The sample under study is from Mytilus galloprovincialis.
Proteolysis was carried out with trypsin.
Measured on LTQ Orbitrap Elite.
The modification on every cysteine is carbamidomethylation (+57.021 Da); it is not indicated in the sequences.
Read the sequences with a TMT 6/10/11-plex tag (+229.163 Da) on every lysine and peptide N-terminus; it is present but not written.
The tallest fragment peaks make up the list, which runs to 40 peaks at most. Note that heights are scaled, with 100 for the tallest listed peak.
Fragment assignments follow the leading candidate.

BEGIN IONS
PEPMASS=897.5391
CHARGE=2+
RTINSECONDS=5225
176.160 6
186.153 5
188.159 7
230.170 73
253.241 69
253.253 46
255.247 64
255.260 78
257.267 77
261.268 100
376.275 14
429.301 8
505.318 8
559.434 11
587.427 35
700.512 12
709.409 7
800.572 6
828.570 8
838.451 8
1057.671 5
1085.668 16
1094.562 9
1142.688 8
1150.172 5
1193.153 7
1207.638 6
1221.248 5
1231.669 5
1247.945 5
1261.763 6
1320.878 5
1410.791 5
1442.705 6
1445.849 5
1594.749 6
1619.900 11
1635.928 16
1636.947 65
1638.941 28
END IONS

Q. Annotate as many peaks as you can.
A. 376.28 y1 +K; 505.32 y2 +E; 709.41 y4 +GF; 838.45 y5 +E; 1094.56 y7 +QQ; 1207.64 y8 +L; 587.43 b1 +K; 700.51 b2 +L; 828.57 b3 +Q; 1085.67 b5 +QE; 1142.69 b6 +G; 559.43 a1; 800.57 a3; 1057.67 a5; 230.17 cleaved tag

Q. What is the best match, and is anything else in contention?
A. KLQQEGFEK [confident]